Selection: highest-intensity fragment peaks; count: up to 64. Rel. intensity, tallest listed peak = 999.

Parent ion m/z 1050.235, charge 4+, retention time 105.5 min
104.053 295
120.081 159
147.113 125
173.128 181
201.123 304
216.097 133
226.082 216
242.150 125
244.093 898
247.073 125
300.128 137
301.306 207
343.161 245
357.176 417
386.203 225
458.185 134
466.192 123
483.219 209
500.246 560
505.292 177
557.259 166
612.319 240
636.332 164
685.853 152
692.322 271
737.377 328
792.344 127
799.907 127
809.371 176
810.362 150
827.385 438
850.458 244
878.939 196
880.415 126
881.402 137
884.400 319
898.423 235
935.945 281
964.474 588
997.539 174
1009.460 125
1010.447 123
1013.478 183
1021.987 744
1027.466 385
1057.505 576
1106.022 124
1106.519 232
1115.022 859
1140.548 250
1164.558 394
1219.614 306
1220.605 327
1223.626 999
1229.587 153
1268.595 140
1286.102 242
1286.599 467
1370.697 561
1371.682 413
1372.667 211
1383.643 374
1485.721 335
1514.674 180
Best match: SLGQNPTEAELQDMINEVDADGNGTIDFPEFLTMMARK (prob. 90%)
Formula: C178H281N47O64S3
Bond coverage: 27 of 37
Measured neutral mass: 4196.911 Da
Peak assignments: M immonium (104.053), F immonium (120.081), y1 (147.113), a2 (173.128), b2 (201.123), internal QD-CO (216.097), internal LQ (242.150), internal QD (244.093), internal DM (247.073), internal GQN (300.128), internal NEV (343.161), internal LQD (357.176), b4 (386.203), internal NEVD (458.185), b5-NH3 (483.219), b5 (500.246), y4 (505.292), y10^2 (612.319), y5 (636.332), y11^2 (685.853), y6 (737.377), y13^2 (799.907), b8-H2O (809.371), b8-NH3 (810.362), b8 (827.385), y7 (850.458), y15^2 (878.939), b9-H2O (880.415), b9-NH3 (881.402), b9 (898.423), y17^2 (964.474), y8 (997.539), b10-H2O (1009.460), b10-NH3 (1010.447), y18-NH3^2 (1013.478), y18^2 (1021.987), b10 (1027.466), y19^2 (1057.505), y20-H2O^2 (1106.022), y20-NH3^2 (1106.519), y20^2 (1115.022), b11 (1140.548), y21^2 (1164.558), y10 (1223.626), b12 (1268.595), y23^2 (1286.102), y23^2+i (1286.599), y11 (1370.697), b13 (1383.643), y12 (1485.721), b14 (1514.674)

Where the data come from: Source species: Mus musculus. Recorded for this sample: strain: C57BL/10J; extract: SDS lysate, MED FASP LysC and trypsin digest. enzyme=trypsin. Instrument and fragmentation method: Q Exactive HF, HCD.